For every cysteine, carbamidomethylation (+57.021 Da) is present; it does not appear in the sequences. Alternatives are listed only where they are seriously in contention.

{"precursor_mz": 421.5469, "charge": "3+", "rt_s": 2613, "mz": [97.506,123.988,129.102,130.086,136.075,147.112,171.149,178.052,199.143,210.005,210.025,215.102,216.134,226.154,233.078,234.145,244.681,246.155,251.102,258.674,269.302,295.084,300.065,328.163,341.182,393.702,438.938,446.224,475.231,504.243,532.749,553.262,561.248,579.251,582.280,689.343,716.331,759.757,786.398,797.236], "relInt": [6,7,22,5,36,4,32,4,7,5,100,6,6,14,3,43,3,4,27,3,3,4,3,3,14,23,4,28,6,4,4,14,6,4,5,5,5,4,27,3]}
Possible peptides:
  VVDYPKDPDSK (very strong)
Chemical formula: C56H87N13O20; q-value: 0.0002; Precursor neutral mass: 1261.619 Da
Peak labels: 234.15: y2+, 136.08: immonium Y, 171.15: a2+, 446.22: y4+, 786.40: y7+, 393.70: y7++, 129.10: y1-H2O+, 341.18: int PKD, 553.26: int PKDPD, 226.15: int PK, 199.14: b2+, 475.23: y8++, 215.10: y4-NH3++, 216.13: y2-H2O+, 561.25: y5+, 689.34: y6+, 130.09: y1-NH3+, 582.28: y10++, 504.24: int DYPK, 147.11: y1+, 532.75: y9++

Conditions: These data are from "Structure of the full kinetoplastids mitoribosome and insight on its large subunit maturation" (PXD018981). The study's record names Leishmania tarentolae and Trypanosoma cruzi cruzi. Cleaved with trypsin. The data come from Q Exactive.